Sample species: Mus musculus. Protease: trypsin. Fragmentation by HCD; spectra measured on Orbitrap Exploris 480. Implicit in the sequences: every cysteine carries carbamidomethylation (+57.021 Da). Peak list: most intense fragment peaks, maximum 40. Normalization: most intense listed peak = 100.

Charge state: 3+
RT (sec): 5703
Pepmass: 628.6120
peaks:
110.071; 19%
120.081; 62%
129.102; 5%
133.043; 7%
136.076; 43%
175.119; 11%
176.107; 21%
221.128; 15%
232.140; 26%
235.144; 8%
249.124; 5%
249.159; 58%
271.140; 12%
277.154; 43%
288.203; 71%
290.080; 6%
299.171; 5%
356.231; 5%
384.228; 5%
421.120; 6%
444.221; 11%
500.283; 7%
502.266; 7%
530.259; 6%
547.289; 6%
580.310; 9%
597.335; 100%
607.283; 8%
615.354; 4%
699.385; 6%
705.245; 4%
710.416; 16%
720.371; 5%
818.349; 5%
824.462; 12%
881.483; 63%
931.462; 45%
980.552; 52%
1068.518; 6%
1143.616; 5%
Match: FTCEMFHPNIYPDGR, 0.99
Formula: C84H118N22O24S2; Protein match: Ubiquitin-conjugating enzyme E2 G2 (Ube2g2, P60605); Position in protein: 73-87; Protein's organism: Mus musculus; Observed mass: 1882.814 Da; Residues the ladder does not order: F1-T2, C3-F6, P8-N9, P12-D13
Assigned peaks: 175.119 y1, 232.140 y2, 444.221 y4, 607.283 y5, 720.371 y6, 931.462 y8, 1068.518 y9, 818.349 y13^2, 249.124 b2, 221.128 a2, 421.120 CEM internal, 110.071 immonium H, 120.081 immonium F, 133.043 immonium C(cam), 136.076 immonium Y
Looks chimeric with: IYVGNLPPDIR (2+), giving 277.154 b2, 288.203 y2, 500.283 y4, 547.289 b5, 597.335 y5, 710.416 y6, 824.462 y7, 881.483 y8, 980.552 y9, 1143.616 y10